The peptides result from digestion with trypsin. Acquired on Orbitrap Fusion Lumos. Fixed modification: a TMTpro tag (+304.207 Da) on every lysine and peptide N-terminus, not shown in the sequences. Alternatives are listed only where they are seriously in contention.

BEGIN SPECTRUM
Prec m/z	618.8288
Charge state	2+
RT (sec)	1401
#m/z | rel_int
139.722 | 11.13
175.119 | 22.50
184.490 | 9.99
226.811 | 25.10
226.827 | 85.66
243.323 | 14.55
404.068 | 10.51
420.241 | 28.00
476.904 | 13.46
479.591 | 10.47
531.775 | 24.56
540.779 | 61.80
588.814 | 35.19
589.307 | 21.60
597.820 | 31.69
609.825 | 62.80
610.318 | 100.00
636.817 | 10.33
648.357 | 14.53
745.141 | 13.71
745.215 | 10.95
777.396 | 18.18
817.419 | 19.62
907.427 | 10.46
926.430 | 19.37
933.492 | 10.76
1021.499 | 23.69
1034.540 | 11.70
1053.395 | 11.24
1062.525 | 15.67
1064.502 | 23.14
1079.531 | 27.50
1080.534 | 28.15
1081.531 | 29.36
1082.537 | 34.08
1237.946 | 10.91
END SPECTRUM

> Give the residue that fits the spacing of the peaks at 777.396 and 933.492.
That is a gap of 156.096, so it matches arginine (R) (residue mass 156.101).

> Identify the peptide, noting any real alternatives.
#1 DVEERER (confidence 0.90)

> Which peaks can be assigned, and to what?
175.119 y1, 589.307 y4, 817.419 y6, 420.241 b1, 648.357 b3, 777.396 b4, 933.492 b5, 531.775 b6++, 609.825 prec-H2O++, 610.318 prec-NH3++

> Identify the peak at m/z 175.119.
The peak at m/z 175.119 is y1: the last residue (R), charge 1+.

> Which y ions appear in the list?
y1, y4 and y6.

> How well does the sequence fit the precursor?
The calculated value is m/z 618.8288, and the resulting error is 0.0 ppm.